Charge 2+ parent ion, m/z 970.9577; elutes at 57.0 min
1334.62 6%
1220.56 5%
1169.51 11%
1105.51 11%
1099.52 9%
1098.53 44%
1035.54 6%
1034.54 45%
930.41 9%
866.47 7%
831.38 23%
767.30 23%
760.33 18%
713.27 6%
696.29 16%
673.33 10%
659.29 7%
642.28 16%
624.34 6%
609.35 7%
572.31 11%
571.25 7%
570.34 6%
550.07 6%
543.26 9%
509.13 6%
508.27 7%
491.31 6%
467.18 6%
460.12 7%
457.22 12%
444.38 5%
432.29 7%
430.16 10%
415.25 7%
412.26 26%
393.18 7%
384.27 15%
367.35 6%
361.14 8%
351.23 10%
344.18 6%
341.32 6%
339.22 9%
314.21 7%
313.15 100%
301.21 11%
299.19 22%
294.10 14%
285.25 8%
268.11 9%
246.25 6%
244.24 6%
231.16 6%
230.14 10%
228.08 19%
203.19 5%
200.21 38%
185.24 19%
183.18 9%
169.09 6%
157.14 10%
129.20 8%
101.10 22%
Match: IAQVMNDAPAVASTDYM(ox)K
Assignment confidence: firm, 99%
Mods: oxidation on M17
Mass error: -0.6 ppm
Matched intensity: 43%
Bonds covered: 13 of 17
Measured neutral mass: 1939.901 Da
Peptide ends: one end was not made by the enzyme
Stretches of unproven order: I1-A2, N6-D7, P9-A10, M17-K18
Peak annotations: 129.20 = y1-18, 157.14 = a2, 185.24 = b2, 285.25 = a3, 294.10 = y2, 313.15 = b3, 384.27 = a4, 412.26 = b4, 457.22 = y3, 543.26 = b5, 572.31 = y4, 673.33 = y5, 760.33 = y6, 831.38 = y7, 930.41 = y8, 1098.53 = y10, 1099.52 = y10 M+1, 1169.51 = y11

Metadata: Sample conditions: organism: Salmonella enterica serovar Typhimurium; material: cells; medium: M9CA medium with glucose. The digesting enzyme was trypsin. The mass spectrometer used for acquisition was Orbitrap Fusion Lumos. Fragments were measured at unit resolution, so match them within 0.5 m/z.